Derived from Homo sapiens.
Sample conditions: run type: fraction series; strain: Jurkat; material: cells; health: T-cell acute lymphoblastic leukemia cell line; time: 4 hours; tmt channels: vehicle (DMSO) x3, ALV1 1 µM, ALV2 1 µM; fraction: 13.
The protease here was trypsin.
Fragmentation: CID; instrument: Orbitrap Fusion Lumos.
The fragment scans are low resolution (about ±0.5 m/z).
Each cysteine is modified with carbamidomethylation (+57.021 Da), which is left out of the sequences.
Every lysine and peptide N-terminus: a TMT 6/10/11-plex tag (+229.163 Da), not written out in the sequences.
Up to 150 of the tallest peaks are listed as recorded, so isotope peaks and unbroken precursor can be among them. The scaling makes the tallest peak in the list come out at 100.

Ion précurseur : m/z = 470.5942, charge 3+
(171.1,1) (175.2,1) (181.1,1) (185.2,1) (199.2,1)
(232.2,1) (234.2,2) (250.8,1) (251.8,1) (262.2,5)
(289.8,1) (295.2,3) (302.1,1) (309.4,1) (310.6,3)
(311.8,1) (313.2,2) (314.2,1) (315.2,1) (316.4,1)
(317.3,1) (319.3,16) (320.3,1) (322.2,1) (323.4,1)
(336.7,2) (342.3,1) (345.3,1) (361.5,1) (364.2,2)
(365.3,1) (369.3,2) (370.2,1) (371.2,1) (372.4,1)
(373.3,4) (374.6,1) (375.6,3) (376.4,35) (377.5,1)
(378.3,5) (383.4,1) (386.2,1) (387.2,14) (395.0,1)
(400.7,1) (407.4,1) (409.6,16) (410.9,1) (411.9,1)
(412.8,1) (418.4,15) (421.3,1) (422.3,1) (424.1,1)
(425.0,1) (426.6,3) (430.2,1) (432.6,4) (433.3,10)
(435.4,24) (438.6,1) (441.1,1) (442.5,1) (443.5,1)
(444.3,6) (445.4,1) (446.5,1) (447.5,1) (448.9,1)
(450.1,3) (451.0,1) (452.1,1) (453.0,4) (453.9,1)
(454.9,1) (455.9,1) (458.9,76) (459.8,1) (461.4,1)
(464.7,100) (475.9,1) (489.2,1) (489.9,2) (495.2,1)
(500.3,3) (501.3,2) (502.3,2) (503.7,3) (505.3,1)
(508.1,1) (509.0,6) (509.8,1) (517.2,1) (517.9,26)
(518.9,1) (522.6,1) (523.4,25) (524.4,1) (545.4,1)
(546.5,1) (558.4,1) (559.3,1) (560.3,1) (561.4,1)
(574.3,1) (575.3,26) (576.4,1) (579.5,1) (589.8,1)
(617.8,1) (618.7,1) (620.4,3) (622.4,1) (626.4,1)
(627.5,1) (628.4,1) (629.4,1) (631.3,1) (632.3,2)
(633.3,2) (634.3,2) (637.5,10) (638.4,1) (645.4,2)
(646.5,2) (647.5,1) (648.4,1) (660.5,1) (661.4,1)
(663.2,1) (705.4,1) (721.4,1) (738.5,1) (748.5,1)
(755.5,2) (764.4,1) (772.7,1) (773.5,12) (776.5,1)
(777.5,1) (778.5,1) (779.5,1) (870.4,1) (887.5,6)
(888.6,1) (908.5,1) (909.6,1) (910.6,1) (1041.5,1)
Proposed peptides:
#1 DTEPTNFK	0.99
Modifications: only the fixed ones
Molecular formula: C57[13C]8H102N12[15N]2O20
Calculated mass: 1408.7604 Da
Precursor mass error: +0.3 ppm
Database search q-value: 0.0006
Source protein: Condensin complex subunit 2 (NCAPH, Q15003)
Observed mass: 1408.761 Da
Order not fixed by the main ion series: D1-E3
Peak labels: {"262.2": "y2++", "319.3": "y3++", "336.7": "b4++", "376.4": "y1", "377.5": "y1 M+1", "378.3": "b5-H2O++", "387.2": "b5++", "409.6": "y5-H2O++", "418.4": "a2 or y5++", "435.4": "b6-H2O++", "444.3": "b6++", "464.7": "precursor-H2O+++", "517.9": "b7++", "523.4": "y2", "524.4": "y2 M+1", "575.3": "b3", "576.4": "b3 M+1", "620.4": "y3-NH3", "637.5": "y3", "638.4": "y3 M+1", "773.5": "b5", "887.5": "b6", "888.6": "b6 M+1"}